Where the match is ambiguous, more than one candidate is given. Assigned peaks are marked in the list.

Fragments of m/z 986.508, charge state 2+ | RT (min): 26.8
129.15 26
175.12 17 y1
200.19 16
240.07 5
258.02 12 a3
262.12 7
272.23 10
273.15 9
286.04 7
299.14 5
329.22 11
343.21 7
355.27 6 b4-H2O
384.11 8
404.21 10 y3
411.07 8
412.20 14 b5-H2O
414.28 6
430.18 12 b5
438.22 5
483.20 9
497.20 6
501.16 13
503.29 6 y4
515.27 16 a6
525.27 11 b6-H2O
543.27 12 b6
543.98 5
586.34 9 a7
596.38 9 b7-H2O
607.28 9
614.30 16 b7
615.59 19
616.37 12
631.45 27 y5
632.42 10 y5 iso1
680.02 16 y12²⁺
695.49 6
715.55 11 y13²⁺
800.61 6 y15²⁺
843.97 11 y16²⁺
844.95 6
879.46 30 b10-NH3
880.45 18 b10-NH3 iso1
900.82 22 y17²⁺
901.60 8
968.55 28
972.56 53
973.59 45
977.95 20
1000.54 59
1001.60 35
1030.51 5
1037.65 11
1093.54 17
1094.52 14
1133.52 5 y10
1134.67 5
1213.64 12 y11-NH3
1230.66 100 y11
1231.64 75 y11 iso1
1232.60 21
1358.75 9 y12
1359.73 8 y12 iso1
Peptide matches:
1. GDLSGLAKPGESNDKVTQR | 99%
Elemental formula: C81H138N26O31; Calculated monoisotopic mass: 1971.0021 Da; Explained intensity: 49%; Bonds covered: 12 of 18

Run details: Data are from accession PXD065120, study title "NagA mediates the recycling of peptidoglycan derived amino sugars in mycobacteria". The material is from Mycolicibacterium smegmatis. Conditions of this sample: material: whole cells; medium: Middlebrook 7H9; time: mid-exponential phase (OD600 0.8); genotype: nagA deletion mutant. Cleaved with trypsin. These spectra were measured on Orbitrap Fusion. Low-resolution MS/MS; allow 0.5 m/z on fragment masses.